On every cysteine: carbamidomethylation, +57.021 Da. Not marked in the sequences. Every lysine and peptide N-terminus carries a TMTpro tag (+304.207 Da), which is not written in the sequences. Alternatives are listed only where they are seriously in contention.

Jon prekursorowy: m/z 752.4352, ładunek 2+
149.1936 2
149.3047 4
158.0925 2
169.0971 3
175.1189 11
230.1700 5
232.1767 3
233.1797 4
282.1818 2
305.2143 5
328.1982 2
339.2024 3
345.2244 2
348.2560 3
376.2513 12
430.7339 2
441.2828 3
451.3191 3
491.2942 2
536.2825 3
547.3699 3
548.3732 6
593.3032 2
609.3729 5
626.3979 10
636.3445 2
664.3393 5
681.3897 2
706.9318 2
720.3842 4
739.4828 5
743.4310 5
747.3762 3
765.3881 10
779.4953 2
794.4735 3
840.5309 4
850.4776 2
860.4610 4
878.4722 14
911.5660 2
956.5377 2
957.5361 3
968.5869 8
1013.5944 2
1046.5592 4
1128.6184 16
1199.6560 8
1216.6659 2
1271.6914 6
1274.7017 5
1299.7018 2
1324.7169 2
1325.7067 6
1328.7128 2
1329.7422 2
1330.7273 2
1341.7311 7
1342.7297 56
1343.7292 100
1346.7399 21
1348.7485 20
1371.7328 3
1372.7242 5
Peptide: ACGATLPALGLR (0.99)
PTMs: only the fixed ones | Monoisotopic mass: 1502.8564 Da | Precursor mass error: -0.3 ppm | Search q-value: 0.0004 | Species: Mus musculus | Measured neutral mass: 1502.856 Da | Specificity: one end was not made by the enzyme
Annotation:
158.0925	y1-NH3
175.1189	y1
282.1818	LPA internal
305.2143	tag ion
328.1982	y3-NH3
339.2024	PALG internal
345.2244	y3
348.2560	a1
376.2513	b1
441.2828	y4-NH3
536.2825	b2
593.3032	b3
609.3729	y6-NH3
626.3979	y6
636.3445	a4
664.3393	b4
739.4828	y7
743.4310	precursor-H2O 2+
747.3762	b5-H2O
765.3881	b5
840.5309	y8
850.4776	a6
860.4610	b6-H2O
878.4722	b6
911.5660	y9
968.5869	y10
1046.5592	b8
1128.6184	y11
1216.6659	b10
1329.7422	b11

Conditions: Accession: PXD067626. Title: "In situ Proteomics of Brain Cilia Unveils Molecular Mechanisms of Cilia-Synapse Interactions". The biological source of the sample is Mus musculus. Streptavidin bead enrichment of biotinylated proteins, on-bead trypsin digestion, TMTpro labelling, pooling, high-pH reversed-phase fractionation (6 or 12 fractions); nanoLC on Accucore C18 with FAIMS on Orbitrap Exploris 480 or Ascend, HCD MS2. Recorded for this sample: extract: streptavidin-enriched biotinylated proteins; fraction: fraction 10. Protein cleavage by trypsin. Fragmentation | HCD.